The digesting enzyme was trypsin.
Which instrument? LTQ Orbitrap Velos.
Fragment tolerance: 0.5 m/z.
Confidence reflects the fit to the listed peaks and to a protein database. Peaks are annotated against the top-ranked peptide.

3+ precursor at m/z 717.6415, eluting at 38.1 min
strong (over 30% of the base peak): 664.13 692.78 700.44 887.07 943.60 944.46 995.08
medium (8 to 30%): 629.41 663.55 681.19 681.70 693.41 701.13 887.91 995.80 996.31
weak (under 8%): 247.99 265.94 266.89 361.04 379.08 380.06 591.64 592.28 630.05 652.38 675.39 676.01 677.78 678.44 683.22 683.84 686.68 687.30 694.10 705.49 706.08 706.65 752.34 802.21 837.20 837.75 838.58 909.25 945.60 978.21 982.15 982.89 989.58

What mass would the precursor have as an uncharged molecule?
Applying (m/z − 1.00728) × 3 yields 2149.903 Da.

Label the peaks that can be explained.
943.60 -> b16++ | 692.78 -> b18+++ | 887.07 -> b15++ | 995.08 -> b17++ | 663.55 -> b17+++ | 681.70 -> y13++ | 629.41 -> b16+++ or y12++ | 379.08 -> y4 | 675.39 -> b5 | 265.94 -> y3 | 837.20 -> b14++ | 361.04 -> y4-H2O | 247.99 -> y3-H2O | 380.06 -> y4 M+1

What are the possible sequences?
FWGFHDCTHQEDVAVICSG
Match probability: 0.99
Runners-up: none

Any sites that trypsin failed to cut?
Missed cleavages: none.

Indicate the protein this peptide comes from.
CD5 antigen-like (CD5L, O43866), residues 329 to 347.